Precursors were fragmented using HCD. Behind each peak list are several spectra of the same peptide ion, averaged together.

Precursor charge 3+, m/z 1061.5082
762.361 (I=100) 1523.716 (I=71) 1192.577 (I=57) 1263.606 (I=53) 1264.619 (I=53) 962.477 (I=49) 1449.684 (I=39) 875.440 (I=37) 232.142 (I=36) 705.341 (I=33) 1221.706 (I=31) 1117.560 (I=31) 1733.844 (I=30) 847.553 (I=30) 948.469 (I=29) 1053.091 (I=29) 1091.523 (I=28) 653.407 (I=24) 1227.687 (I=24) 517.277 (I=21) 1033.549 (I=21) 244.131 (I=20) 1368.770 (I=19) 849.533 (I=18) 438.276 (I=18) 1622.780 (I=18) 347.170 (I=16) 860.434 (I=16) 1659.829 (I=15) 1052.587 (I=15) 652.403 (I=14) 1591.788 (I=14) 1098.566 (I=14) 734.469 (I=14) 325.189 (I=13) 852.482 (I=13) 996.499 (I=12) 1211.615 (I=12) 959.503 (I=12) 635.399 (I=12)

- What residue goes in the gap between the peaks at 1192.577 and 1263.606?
  That is a gap of 71.029, so it matches alanine (A) (residue mass 71.037).

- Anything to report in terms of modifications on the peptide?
  No.

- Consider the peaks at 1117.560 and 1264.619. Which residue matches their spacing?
  Gap of 147.059 observed, consistent with residue mass 147.068 for phenylalanine (F).

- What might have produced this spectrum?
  {"LRTPEYDELFSGDPIWATESIGGMGLDGR": "almost certain"}

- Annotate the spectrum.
  762.361	y8
1523.716	b13
1192.577	y12
1263.606	y13
1264.619	b10
962.477	y10
1449.684	y14
875.440	b7
232.142	y2
705.341	y7
1117.560	b9
1733.844	b15
1091.523	y11
517.277	y5
347.170	y3
1659.829	y16
1591.788	parent 2+

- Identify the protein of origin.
  Formate acetyltransferase 1 (pflB, P09373), residues 319 to 347.

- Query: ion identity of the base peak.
  The peak at m/z 762.361 is y8: the last 8 residues (GGMGLDGR), charge 1+.

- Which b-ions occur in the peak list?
  b7, b9, b10, b13 and b15.